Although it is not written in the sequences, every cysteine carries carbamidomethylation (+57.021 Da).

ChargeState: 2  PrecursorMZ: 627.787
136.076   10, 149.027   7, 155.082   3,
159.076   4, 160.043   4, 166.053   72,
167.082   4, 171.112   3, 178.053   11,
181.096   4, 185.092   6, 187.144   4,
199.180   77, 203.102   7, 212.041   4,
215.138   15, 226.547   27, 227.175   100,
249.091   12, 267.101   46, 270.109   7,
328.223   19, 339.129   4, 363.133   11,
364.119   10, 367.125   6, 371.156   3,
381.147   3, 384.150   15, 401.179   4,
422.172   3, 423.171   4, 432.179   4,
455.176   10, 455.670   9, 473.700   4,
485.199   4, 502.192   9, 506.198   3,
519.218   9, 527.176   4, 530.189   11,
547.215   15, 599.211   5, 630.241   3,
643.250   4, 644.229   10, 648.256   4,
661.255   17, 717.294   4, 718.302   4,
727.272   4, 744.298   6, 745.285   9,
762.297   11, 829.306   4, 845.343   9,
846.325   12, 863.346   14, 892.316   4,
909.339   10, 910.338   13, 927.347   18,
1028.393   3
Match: ILTPGDNYNTM(+15.99)
Est. probability: 99%
Molecular formula: C53H83N13O20S
Matched intensity: 66%
Bond coverage: 5 of 10
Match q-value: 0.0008
Peptide ends: one end was not made by the enzyme
Stretches of unproven order: P4-Y8
Marked peaks:
136.076   10 = immonium Y, 149.027   7 = none, 155.082   3 = int. PG,
159.076   4 = none, 160.043   4 = none, 166.053   72 = y1,
167.082   4 = none, 171.112   3 = none, 178.053   11 = none,
181.096   4 = none, 185.092   6 = none, 187.144   4 = int. LT-CO,
199.180   77 = a2, 203.102   7 = y2-CH4SO, 212.041   4 = none,
215.138   15 = int. LT, 226.547   27 = none, 227.175   100 = b2,
249.091   12 = y2-H2O, 267.101   46 = y2, 270.109   7 = int. PGD,
328.223   19 = b3, 339.129   4 = none, 363.133   11 = y3-H2O,
364.119   10 = y3-NH3, 367.125   6 = none, 371.156   3 = int. TPGD,
381.147   3 = y3, 384.150   15 = int. PGDN, 401.179   4 = none,
422.172   3 = none, 423.171   4 = none, 432.179   4 = none,
455.176   10 = none, 455.670   9 = none, 473.700   4 = none,
485.199   4 = none, 502.192   9 = none, 506.198   3 = none,
519.218   9 = none, 527.176   4 = y4-NH3, 530.189   11 = none,
547.215   15 = int. PGDNY, 599.211   5 = none, 630.241   3 = none,
643.250   4 = none, 644.229   10 = none, 648.256   4 = none,
661.255   17 = int. PGDNYN, 717.294   4 = none, 718.302   4 = none,
727.272   4 = none, 744.298   6 = none, 745.285   9 = none,
762.297   11 = none, 829.306   4 = none, 845.343   9 = none,
846.325   12 = none, 863.346   14 = y8-CH4SO, 892.316   4 = none,
909.339   10 = y8-H2O, 910.338   13 = none, 927.347   18 = y8,
1028.393   3 = y9

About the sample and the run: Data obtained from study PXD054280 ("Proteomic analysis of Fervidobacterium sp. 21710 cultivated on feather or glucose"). Recorded for this sample: organism: Fervidobacterium sp; strain: DSM 21710; genome: CP126500. Digestion: trypsin. Measurements were performed with Orbitrap Exploris 480 as the instrument.